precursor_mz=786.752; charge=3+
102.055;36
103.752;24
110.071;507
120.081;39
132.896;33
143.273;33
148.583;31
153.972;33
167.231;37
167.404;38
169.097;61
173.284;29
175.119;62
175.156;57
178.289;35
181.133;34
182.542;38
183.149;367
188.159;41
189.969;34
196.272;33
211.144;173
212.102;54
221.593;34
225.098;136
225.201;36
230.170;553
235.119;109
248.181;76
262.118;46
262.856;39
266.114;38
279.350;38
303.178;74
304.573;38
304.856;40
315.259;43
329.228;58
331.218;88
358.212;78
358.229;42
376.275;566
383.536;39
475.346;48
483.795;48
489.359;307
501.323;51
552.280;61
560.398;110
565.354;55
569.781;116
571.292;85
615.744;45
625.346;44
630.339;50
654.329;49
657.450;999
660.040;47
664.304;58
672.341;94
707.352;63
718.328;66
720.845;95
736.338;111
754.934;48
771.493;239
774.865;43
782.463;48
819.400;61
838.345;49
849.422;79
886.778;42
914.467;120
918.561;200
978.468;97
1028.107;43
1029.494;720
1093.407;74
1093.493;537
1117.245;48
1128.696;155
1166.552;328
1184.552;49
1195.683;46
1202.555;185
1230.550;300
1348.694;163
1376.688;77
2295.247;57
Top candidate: (+229.16)-EM(+15.99)ETLEDHPIFNPAIK(+229.16)
Match confidence: 99%
Not ruled out: none found
Molecular formula: C100[13C]8H170N22[15N]2O32S
Monoisotopic mass: 2357.2343 Da
Share of listed intensity explained: 74%
Bonds covered: 12 of 15
Neutral mass: 2357.234 Da
Stretches of unproven order: E1-T4
Peak annotations: 657.450 = y4 | 1029.494 = b7-CH4SO | 376.275 = y1 | 230.170 = intact tag | 1093.493 = b7 | 110.071 = immonium H | 183.149 = int PI-CO | 1166.552 = b8-CH4SO | 489.359 = y2 | 1230.550 = b8 | 771.493 = y5 | 918.561 = y6 | 1202.555 = a8 | 211.144 = int PI | 1128.696 = y8 | 914.467 = b6-CH4SO | 736.338 = b4 | 560.398 = y3 | 235.119 = int HP | 978.468 = b6 | 720.845 = b10 2+ | 672.341 = b4-CH4SO | 331.218 = a1 | 571.292 = b3-CH4SO | 849.422 = b5 | 358.212 = int PIF | 1376.688 = b10-CH4SO | 718.328 = b4-H2O | 169.097 = int PA | 664.304 = b9 2+ | 329.228 = y4 2+ | 212.102 = int NP | 262.118 = int FN | 120.081 = immonium F | 102.055 = immonium E

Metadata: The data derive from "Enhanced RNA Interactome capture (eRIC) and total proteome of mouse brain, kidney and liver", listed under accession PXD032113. The sample under study is from Mus musculus. Recorded for this sample: strain: C57BL/6J; genotype: wild type. Peptides were produced with trypsin as the protease. The mass spectrometer was Orbitrap Fusion Lumos.